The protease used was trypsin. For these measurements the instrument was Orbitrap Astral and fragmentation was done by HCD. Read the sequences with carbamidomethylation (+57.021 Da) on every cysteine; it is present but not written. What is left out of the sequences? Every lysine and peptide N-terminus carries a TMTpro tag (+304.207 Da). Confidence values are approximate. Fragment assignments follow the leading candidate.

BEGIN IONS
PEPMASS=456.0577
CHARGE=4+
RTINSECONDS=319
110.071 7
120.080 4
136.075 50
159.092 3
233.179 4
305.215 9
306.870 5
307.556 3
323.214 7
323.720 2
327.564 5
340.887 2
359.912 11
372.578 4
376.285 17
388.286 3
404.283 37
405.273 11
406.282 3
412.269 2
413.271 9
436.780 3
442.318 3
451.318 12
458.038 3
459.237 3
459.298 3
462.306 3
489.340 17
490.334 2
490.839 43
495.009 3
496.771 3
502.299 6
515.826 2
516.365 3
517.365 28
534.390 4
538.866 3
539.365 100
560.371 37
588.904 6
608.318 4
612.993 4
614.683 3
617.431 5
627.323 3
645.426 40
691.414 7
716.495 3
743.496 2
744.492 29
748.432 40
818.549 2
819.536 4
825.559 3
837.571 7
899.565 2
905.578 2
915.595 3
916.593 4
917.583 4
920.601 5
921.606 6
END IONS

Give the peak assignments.
451.318,y1
442.318,y2^2
490.839,y3^2
327.564,y3^3
539.365,y4^2
359.912,y4^3
588.904,y5^2
404.283,b1
517.365,b2
645.426,b3
744.492,b4
376.285,a1
617.431,a3
716.495,a4
305.215,intact tag

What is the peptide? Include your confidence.
VIQVPPKK (99%)

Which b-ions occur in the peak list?
b1, b2, b3 and b4.

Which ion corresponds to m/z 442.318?
The m/z 442.318 peak is y2^2, meaning the last 2 residues (KK), charge 2+.

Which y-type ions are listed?
y1, y2, y3, y4 and y5.